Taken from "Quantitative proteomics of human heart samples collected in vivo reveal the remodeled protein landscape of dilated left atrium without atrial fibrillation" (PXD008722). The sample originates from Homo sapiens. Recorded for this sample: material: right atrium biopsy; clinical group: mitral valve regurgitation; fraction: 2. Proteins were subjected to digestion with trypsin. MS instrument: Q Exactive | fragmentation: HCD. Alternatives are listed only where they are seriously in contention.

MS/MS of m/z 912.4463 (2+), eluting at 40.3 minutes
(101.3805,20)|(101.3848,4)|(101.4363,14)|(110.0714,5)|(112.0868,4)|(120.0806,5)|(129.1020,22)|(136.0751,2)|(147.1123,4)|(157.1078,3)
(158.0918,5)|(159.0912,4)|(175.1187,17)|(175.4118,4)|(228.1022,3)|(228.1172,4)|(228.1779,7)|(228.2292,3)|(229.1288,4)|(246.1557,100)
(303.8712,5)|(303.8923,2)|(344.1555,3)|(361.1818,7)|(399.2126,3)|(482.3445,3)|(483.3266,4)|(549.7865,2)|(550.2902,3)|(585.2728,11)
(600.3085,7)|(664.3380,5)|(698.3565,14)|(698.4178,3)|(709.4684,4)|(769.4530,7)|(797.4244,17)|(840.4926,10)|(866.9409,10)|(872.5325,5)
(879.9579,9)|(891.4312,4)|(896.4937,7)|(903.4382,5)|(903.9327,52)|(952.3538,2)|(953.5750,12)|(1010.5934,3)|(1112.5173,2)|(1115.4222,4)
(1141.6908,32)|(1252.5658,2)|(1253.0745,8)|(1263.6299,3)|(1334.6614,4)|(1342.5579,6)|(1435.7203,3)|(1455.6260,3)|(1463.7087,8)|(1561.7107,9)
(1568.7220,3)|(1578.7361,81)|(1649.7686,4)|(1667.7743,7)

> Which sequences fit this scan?
* RVLINLYC[Carbamidomethyl]C[Carbamidomethyl]AAEDAR [almost certain, 99%]

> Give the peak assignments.
m/z 175.1187: y1
m/z 246.1557: y2
m/z 361.1818: y3
m/z 952.3538: y8
m/z 1115.4222: y9
m/z 1342.5579: y11
m/z 1455.6260: y12
m/z 1568.7220: y13
m/z 1667.7743: y14
m/z 482.3445: b4
m/z 709.4684: b6
m/z 872.5325: b7
m/z 1263.6299: b10
m/z 1334.6614: b11
m/z 1463.7087: b12
m/z 1578.7361: b13
m/z 1649.7686: b14
m/z 157.1078: y1-H2O
m/z 158.0918: y1-NH3
m/z 229.1288: y2-NH3
m/z 344.1555: y3-NH3
m/z 1561.7107: b13-NH3
m/z 228.1779: a2
m/z 1435.7203: a12
m/z 903.4382: prec-H2O++
m/z 903.9327: prec-NH3++
m/z 112.0868: imm. R-NH3
m/z 136.0751: imm. Y

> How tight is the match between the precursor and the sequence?
The deviation from the calculated m/z of 912.4482 is -2.1 ppm.